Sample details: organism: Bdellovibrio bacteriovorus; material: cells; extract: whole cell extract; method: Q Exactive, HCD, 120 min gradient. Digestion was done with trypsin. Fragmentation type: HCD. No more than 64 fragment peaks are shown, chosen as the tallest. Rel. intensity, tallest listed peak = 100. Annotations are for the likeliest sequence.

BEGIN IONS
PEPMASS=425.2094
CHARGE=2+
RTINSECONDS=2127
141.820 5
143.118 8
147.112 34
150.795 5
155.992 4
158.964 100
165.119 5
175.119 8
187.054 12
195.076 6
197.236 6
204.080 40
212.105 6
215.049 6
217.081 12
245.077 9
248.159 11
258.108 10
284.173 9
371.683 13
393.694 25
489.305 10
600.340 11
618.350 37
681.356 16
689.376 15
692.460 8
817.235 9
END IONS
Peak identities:
- y1 +K, 147.112
- y2 +T, 248.159
- y4 +QL, 489.305
- y5 +E, 618.350
- y6 +A, 689.376
- y5-H2O, 600.340
- a2, 204.080
Proposed peptide: C[Carbamidomethyl]AEQLTK [confident, 99%]
Modified residues: carbamidomethylation on C1 | Formula: C34H60N10O13S | Matched intensity: 36% | Protein match: site-specific DNA-methyltransferase (adenine-specific) (hsdM, Q6MH61) | Location: 220-226 | Protein's organism: Bdellovibrio bacteriovorus | Observed mass: 848.404 Da